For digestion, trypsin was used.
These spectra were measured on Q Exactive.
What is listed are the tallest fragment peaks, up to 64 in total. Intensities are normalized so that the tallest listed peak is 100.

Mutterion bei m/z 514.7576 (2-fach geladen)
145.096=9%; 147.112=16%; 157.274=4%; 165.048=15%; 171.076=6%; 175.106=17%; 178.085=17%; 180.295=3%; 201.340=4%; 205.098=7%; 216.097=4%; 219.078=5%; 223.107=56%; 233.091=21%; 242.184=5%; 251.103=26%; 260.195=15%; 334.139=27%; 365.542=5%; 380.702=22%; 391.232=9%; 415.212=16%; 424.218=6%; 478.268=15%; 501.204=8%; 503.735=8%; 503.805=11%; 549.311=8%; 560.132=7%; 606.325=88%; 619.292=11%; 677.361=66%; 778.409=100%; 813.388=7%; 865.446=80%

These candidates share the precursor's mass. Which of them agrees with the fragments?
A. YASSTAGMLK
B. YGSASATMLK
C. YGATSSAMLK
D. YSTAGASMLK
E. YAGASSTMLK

Pick D, YSTAGASMLK. How many b and y ions match? 4 for A, 4 for B, 5 for C, 10 for D and 4 for E.

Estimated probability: 99%
Matched peaks: 147.112: y1; 216.097: internal GAS; 219.078: internal SM; 223.107: a2; 233.091: b2-H2O; 242.184: y2-H2O; 251.103: b2; 260.195: y2; 334.139: b3-H2O; 380.702: y8-H2O++; 391.232: y3; 424.218: y9-H2O++; 478.268: y4; 549.311: y5; 606.325: y6; 677.361: y7; 778.409: y8; 865.446: y9